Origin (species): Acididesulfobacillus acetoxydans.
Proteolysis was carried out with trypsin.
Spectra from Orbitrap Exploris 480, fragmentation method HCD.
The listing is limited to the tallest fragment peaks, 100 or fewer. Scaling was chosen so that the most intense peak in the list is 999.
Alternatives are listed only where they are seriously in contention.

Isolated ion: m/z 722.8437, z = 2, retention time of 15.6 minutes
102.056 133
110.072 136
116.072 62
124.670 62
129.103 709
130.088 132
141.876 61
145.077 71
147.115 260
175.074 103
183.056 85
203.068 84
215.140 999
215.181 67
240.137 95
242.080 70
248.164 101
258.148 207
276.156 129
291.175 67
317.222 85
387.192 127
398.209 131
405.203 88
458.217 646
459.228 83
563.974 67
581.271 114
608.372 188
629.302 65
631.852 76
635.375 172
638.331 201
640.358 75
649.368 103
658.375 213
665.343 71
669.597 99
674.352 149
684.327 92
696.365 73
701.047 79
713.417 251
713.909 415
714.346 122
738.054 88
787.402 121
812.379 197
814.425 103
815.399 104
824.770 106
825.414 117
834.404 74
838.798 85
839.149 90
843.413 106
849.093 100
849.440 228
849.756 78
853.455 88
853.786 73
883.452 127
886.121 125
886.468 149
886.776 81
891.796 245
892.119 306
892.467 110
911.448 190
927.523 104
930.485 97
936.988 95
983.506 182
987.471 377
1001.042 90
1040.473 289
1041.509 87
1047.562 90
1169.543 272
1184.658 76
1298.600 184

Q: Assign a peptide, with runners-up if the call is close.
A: RWDPEQVEEEK
Match confidence: 99%

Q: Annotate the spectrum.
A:
y1	147.115
y2	276.156
y3	405.203
y8	987.471
b3	458.217
b5	684.327
b6	812.379
b7	911.448
b8	1040.473
b9	1169.543
b10	1298.600
y1-H2O	129.103
y1-NH3	130.088
y2-H2O	258.148
y3-H2O	387.192
a7	883.452
p-NH3²⁺	714.346
immonium E	102.056

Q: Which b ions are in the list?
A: b3, b5, b6, b7, b8, b9 and b10.

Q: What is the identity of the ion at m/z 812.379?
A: The signal at m/z 812.379 corresponds to b6, namely the first 6 residues (RWDPEQ), charge 1+.

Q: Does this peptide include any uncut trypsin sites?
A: The missed-cleavage count is 1, with no cut after R1.